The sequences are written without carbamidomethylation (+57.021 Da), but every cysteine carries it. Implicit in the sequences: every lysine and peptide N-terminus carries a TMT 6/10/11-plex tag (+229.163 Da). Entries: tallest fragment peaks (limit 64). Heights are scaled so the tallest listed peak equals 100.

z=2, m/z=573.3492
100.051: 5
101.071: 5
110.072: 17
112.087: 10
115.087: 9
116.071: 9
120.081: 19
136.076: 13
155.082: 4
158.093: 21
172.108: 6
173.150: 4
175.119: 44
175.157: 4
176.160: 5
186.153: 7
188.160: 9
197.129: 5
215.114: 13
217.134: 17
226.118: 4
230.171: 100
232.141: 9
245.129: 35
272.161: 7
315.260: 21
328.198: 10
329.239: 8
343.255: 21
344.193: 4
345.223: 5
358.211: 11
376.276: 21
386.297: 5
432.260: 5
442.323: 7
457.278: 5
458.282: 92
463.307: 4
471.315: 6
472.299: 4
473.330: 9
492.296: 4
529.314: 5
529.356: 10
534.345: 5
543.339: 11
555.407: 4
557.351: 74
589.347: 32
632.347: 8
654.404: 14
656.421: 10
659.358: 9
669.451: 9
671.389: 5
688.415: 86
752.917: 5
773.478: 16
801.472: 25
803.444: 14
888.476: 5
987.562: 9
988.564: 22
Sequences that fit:
  IDVPFIGR, confident
Modified residues: only the fixed ones
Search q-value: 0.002
Source protein: Titin (Ttn, A2ASS6)
Position in protein: 23956-23963
Taxon: Mus musculus
Residues whose order the peaks leave open: none
Matched peaks: whole tag = 230.171, b2+ = 458.282, y6+ = 688.415, b3+ = 557.351, y1+ = 175.119, internal-PF = 245.129, y5+ = 589.347, b5+ = 801.472, y1-NH3+ = 158.093, a1+ = 315.260, b1+ = 343.255, imm F = 120.081, internal-PF-CO = 217.134, a5+ = 773.478, b4+ = 654.404, y7+ = 803.444, y2-NH3+ = 215.114, internal-PFI = 358.211, y3-NH3+ = 328.198, a3+ = 529.356, imm R-NH3 = 112.087, y2+ = 232.141, internal-VP = 197.129, internal-VPFI = 457.278, y3+ = 345.223, y6-NH3+ = 671.389, y4+ = 492.296

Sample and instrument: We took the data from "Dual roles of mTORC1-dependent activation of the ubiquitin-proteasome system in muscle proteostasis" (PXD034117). Organism of origin: Mus musculus. The sample: material: skeletal muscle. Peptides were generated by digestion with trypsin. The instrument in this experiment was Q Exactive HF.